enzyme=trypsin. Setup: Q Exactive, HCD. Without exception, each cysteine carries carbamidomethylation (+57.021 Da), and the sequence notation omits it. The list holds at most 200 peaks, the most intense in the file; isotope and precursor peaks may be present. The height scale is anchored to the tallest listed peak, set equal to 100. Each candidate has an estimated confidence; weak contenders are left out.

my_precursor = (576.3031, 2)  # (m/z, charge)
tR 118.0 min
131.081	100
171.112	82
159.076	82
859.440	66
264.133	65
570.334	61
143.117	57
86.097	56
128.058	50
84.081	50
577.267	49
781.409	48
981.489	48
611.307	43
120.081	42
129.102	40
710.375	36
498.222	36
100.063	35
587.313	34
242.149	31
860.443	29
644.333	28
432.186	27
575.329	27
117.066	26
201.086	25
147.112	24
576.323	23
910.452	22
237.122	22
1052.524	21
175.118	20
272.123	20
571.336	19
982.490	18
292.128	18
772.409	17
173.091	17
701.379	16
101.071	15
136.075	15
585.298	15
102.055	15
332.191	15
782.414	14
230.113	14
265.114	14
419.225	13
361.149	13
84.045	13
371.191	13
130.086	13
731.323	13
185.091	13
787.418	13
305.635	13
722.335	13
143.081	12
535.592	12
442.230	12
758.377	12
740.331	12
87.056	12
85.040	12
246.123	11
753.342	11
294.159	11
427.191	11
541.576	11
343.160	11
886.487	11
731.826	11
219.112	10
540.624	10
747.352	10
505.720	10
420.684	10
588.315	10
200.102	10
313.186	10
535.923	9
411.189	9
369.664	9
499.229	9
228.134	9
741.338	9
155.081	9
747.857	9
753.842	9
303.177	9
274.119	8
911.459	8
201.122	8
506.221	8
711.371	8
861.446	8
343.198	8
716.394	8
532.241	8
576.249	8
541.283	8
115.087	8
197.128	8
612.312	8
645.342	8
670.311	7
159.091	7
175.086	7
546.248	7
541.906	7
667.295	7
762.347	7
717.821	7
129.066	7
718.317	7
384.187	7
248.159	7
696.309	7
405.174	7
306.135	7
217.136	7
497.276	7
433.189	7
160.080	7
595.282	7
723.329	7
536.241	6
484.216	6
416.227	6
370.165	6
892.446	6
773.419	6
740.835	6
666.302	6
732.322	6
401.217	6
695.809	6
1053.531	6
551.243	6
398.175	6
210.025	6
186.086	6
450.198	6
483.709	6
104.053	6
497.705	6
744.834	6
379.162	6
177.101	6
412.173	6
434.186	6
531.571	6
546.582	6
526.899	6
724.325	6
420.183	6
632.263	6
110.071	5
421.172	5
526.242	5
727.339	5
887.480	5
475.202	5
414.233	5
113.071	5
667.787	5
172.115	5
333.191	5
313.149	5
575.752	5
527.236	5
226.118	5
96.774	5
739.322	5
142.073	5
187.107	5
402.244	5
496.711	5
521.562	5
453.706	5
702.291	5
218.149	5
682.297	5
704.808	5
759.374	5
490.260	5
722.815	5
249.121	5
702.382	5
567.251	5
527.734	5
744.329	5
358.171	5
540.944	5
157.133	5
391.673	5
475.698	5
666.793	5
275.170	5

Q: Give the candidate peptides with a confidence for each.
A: VAAEAVLSM[+31.9898]TK
Match confidence: 90%

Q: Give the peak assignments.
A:
m/z 147.112: y1
m/z 248.159: y2
m/z 411.189: y3
m/z 498.222: y4
m/z 611.307: y5
m/z 710.375: y6
m/z 781.409: y7
m/z 910.452: y8
m/z 981.489: y9
m/z 1052.524: y10
m/z 171.112: b2
m/z 242.149: b3
m/z 371.191: b4
m/z 442.230: b5
m/z 129.102: y1-H2O
m/z 130.086: y1-NH3
m/z 892.446: y8-H2O
m/z 143.117: a2
m/z 343.198: a4
m/z 414.233: a5
m/z 272.123: internal-AAE
m/z 343.160: internal-AAEA
m/z 84.045: immonium E-H2O
m/z 84.081: immonium K-NH3
m/z 86.097: immonium L/I
m/z 102.055: immonium E
m/z 104.053: immonium M
m/z 172.115: b2 13C
m/z 499.229: y4 13C
m/z 612.312: y5 13C
m/z 782.414: y7 13C
m/z 911.459: y8 13C
m/z 982.490: y9 13C
m/z 1053.531: y10 13C